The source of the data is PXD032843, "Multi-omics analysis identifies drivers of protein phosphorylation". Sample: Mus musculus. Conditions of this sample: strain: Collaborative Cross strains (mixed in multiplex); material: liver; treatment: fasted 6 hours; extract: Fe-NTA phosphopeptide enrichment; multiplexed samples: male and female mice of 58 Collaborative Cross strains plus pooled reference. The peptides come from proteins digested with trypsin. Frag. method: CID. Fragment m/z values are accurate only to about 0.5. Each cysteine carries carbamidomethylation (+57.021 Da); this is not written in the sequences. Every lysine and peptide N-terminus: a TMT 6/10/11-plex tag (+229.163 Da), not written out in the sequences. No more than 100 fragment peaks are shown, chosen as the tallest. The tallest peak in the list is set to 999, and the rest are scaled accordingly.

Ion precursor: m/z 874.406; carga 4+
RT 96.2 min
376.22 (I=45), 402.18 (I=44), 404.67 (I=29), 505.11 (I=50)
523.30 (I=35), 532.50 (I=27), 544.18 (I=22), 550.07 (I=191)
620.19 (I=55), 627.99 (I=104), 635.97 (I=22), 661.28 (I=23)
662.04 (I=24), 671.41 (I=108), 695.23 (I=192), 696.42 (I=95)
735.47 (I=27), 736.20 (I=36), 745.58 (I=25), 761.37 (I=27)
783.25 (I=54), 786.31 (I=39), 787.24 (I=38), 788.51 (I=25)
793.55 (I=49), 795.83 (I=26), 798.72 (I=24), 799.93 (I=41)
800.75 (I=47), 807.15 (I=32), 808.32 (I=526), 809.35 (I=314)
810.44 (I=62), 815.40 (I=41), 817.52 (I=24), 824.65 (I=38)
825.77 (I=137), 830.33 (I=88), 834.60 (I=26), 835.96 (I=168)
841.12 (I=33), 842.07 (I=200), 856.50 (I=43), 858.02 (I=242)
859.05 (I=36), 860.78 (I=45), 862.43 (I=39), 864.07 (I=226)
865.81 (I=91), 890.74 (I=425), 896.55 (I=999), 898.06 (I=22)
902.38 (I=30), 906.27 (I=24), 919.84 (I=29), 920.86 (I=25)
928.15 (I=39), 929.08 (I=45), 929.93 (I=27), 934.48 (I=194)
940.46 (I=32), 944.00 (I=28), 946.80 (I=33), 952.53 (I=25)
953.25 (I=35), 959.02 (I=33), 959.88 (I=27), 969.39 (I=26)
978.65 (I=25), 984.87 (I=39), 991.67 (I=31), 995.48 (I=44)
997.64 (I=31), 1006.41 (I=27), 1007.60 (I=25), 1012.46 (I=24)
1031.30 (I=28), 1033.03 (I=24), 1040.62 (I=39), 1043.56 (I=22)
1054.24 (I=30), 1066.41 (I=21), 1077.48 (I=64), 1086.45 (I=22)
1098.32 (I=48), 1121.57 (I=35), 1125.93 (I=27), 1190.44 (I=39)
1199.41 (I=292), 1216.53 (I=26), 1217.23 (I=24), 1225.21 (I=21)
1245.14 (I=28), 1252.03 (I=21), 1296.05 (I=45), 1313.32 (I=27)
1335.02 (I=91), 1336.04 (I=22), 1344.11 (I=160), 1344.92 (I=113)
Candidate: TAPPVLPTGYDSEEEEES[Phospho]RPMSYDEK
Confidence in the match: 0.35
Competing matches: TAPPVLPTGY[Phospho]DSEEEEESRPMSYDEK, probability 0.30; TAPPVLPTGYDS[Phospho]EEEEESRPMSYDEK, probability 0.25
Organism: Mus musculus; Neutral mass: 3493.595 Da
Peaks accounted for, taking the likeliest candidate:
376.22 y1
402.18 b2
505.11 y2
550.07 y7++
620.19 y3
627.99 y8++
671.41 b11++
695.23 b5
696.42 b5 iso1
783.25 y4
808.32 b6
809.35 b6 iso1
830.33 y18+++
858.02 y19-H2O+++
864.07 y19+++
896.55 y20+++
934.48 y22-H3PO4+++ or y21+++
1006.41 b8
1098.32 y7
1199.41 b19++
1335.02 y20-H2O++
1344.11 y20++